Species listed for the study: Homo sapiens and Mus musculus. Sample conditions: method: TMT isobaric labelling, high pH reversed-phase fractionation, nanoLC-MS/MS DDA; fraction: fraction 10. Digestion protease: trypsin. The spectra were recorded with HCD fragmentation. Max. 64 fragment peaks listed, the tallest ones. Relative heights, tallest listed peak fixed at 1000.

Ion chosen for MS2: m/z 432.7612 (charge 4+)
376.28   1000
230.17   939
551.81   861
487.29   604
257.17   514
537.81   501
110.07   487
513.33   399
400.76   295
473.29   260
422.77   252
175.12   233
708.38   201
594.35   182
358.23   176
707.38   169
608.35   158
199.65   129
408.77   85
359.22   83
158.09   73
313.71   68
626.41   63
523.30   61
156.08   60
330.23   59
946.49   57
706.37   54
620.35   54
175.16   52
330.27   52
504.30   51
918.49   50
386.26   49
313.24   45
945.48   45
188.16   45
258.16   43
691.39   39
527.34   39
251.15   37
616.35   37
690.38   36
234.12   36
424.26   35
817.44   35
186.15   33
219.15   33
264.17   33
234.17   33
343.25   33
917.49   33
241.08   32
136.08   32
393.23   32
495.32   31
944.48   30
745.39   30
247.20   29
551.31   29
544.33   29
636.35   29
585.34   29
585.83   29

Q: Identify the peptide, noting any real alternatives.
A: (tmt)-QEK(tmt)EELHK(tmt)
How sure: firm, 98%
Alternative assignments: none in contention

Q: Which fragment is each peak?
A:
  376.28 y1
  513.33 y2
  257.17 y2^2+
  626.41 y3
  313.71 y3^2+
  358.23 b1
  422.77 b3^2+
  487.29 b4^2+
  551.81 b5^2+
  608.35 b6^2+
  495.32 y2-H2O
  330.23 a1
  251.15 int(LH)
  745.39 int(EK(tmt)EE)
  110.07 H immonium
  230.17 intact tag

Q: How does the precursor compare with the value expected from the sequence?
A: The error is -1.7 ppm relative to the theoretical m/z of 432.7619.

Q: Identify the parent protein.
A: Serine/threonine-protein kinase MRCK beta (CDC42BPB, Q9Y5S2, Homo sapiens), residues 540 to 547 (shared; other genes: 1).